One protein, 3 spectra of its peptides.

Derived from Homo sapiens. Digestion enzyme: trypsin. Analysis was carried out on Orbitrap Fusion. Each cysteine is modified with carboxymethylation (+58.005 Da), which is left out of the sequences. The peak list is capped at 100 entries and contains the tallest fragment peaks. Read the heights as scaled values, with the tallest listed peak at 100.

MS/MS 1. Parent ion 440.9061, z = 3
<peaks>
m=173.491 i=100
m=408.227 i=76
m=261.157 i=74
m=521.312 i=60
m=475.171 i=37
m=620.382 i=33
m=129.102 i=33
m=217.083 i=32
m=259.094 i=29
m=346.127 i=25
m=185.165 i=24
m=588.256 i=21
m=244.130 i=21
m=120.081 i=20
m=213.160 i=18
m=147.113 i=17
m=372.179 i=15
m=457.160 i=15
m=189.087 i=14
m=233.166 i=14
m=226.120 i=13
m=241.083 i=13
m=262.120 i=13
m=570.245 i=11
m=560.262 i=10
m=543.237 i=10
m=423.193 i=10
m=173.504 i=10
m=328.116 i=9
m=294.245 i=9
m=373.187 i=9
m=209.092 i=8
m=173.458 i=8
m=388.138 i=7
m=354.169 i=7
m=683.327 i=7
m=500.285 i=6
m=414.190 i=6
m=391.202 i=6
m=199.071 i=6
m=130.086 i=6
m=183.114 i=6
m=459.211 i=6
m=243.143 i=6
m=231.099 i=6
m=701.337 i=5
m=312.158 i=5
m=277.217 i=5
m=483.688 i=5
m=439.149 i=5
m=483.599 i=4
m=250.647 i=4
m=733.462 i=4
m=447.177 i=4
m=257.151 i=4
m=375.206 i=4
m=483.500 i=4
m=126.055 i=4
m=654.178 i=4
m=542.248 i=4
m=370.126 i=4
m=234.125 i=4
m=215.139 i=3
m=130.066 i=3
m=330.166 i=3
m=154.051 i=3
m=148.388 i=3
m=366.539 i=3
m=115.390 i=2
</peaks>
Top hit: SEEELLVIFNK
Estimated probability: 99%
Other possibilities: none found
Peak labels: y1 = 147.11 | y2 = 261.16 | y3 = 408.23 | y4 = 521.31 | y5 = 620.38 | y6 = 733.46 | b2 = 217.08 | b3 = 346.13 | b4 = 475.17 | b5 = 588.26 | b6 = 701.34 | y1-H2O = 129.10 | y1-NH3 = 130.09 | y2-NH3 = 244.13 | y3-NH3 = 391.20 | b2-H2O = 199.07 | b3-H2O = 328.12 | b4-H2O = 457.16 | b5-H2O = 570.25 | b6-H2O = 683.33 | a2 = 189.09 | a4 = 447.18 | a5 = 560.26 | int. LV-CO = 185.17 | int. LV = 213.16 | int. EE-CO = 231.10 | int. FN-CO = 234.13 | int. EE-H2O = 241.08 | int. EE = 259.09 | int. FN = 262.12 | int. EEL-H2O = 354.17 | int. EEE-H2O = 370.13 | int. EEL = 372.18 | int. IFN = 375.21 | int. EEE = 388.14 | immonium F = 120.08

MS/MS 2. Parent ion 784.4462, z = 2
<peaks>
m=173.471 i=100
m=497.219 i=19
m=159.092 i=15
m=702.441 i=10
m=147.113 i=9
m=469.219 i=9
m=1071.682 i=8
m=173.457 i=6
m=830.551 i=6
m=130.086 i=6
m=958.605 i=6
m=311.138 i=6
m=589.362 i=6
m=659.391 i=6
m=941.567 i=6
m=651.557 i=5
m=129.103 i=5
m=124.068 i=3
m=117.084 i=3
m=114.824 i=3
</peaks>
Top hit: [Gln->pyro-Glu]-QQAWIQKISELIK
Estimated probability: 99%
Other possibilities: none found
Peak labels: y1 = 147.11 | y5 = 589.36 | y6 = 702.44 | y7 = 830.55 | y8 = 958.61 | y9 = 1071.68 | b3 = 311.14 | b4 = 497.22 | y1-H2O = 129.10 | y1-NH3 = 130.09 | y8-NH3 = 941.57 | immonium W = 159.09

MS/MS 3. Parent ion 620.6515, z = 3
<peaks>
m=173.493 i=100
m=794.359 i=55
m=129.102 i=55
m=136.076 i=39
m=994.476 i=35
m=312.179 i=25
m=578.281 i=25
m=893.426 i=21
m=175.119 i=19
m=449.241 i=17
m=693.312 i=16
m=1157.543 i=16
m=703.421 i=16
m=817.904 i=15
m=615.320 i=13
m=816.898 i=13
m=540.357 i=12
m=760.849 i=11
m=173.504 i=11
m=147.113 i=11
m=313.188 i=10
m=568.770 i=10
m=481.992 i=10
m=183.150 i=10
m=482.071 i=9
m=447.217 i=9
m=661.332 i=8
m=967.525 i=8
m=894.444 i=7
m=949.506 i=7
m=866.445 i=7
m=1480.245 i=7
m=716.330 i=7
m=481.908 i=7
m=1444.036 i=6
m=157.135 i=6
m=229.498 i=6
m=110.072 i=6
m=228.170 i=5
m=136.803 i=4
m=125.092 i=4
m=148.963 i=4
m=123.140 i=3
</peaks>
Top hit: KVLAQYYTVTDEHHR
Estimated probability: 99%
Other possibilities: none found
Peak labels: y1 = 175.12 | y2 = 312.18 | y3 = 449.24 | y4 = 578.28 | y5 = 693.31 | y6 = 794.36 | y7 = 893.43 | y7++ = 447.22 | y8 = 994.48 | y9 = 1157.54 | y13++ = 816.90 | y14++ = 866.45 | b2 = 228.17 | b5 = 540.36 | b6 = 703.42 | b8 = 967.53 | y11-NH3++ = 716.33 | b8-H2O = 949.51 | int. LAQ = 313.19 | immonium H = 110.07 | immonium Y = 136.08

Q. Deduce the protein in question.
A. Cell growth-regulating nucleolar protein (LYAR, Q9NX58).

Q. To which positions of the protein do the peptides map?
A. QQAWIQKISELIK (74-86), KVLAQYYTVTDEHHR (335-349), SEEELLVIFNK (350-360).

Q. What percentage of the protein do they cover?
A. They cover 39 of 379 residues (10%).